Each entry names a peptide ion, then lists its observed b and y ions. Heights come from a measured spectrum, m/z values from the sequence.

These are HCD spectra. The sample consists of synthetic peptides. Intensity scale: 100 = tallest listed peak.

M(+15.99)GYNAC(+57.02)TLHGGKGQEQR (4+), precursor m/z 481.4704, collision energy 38
[175.119,22.4] = y1
[205.064,12.7] = b2
[303.178,45.7] = y2
[332.837,24.1] = y9^3+
[368.127,6.2] = b3
[370.532,1.7] = y10^3+
[373.201,5.3] = y6^2+
[401.712,4.0] = y7^2+
[430.223,32.3] = y8^2+
[432.220,21.3] = y3
[457.558,5.7] = y12^3+
[481.237,2.3] = y13^3+
[482.170,2.1] = b4
[498.752,98.1] = y9^2+
[553.208,1.9] = b5
[555.294,13.0] = y10^2+
[560.279,11.3] = y4
[605.818,23.4] = y11^2+
[617.300,56.6] = y5
[685.833,21.7] = y12^2+
[721.352,13.5] = y13^2+
[745.395,8.1] = y6
[778.373,6.2] = y14^2+
[802.417,22.1] = y7
[859.438,100.0] = y8
[996.497,28.5] = y9
[1109.581,2.3] = y10

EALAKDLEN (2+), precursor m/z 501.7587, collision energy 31
[133.061,100.0] = y1
[201.087,27.5] = b2
[262.103,3.6] = y2
[314.171,4.8] = b3
[375.187,1.0] = y3
[385.208,5.8] = b4
[401.719,1.9] = y7^2+
[490.214,1.1] = y4
[618.309,25.8] = y5
[628.330,2.2] = b6
[689.346,42.0] = y6
[741.414,4.8] = b7
[802.430,21.9] = y7
[870.457,4.1] = b8
[873.468,3.4] = y8

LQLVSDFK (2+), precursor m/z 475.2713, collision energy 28
[147.113,6.6] = y1
[242.150,55.3] = b2
[294.181,23.5] = y2
[355.234,11.3] = b3
[409.208,2.8] = y3
[418.729,3.8] = y7^2+
[454.302,1.3] = b4
[496.240,14.6] = y4
[595.309,24.3] = y5
[656.361,2.5] = b6
[708.393,100.0] = y6
[836.451,12.1] = y7

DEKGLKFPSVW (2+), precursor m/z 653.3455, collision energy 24
[205.097,56.4] = y1
[245.077,9.3] = b2
[304.166,16.8] = y2
[373.172,6.6] = b3
[391.198,1.7] = y3
[430.193,6.7] = b4
[458.250,1.9] = b8^2+
[488.250,29.3] = y4
[501.766,6.3] = b9^2+
[531.311,52.6] = y9^2+
[543.277,21.5] = b5
[551.301,100.0] = b10^2+
[595.832,54.2] = y10^2+
[635.319,18.0] = y5
[671.372,13.0] = b6
[763.414,12.8] = y6
[818.441,19.4] = b7
[876.498,4.4] = y7
[915.493,3.1] = b8
[933.519,32.3] = y8
[1002.525,9.1] = b9
[1061.614,3.5] = y9
[1101.594,34.9] = b10

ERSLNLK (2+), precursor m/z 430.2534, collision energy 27
[147.113,100.0] = y1
[260.197,15.1] = y2
[300.659,9.0] = b5^2+
[365.732,27.0] = y6^2+
[486.267,7.9] = b4
[600.310,95.8] = b5
[713.394,62.3] = b6

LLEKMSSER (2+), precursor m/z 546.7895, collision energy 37
[175.119,28.8] = y1
[227.175,32.9] = b2
[304.162,2.7] = y2
[356.218,3.1] = b3
[369.184,20.5] = y6^2+
[391.194,10.1] = y3
[433.705,6.4] = y7^2+
[478.226,50.2] = y4
[484.313,0.8] = b4
[490.247,18.1] = y8^2+
[609.266,100.0] = y5
[615.353,3.0] = b5
[737.361,65.3] = y6
[866.404,98.2] = y7
[979.488,14.2] = y8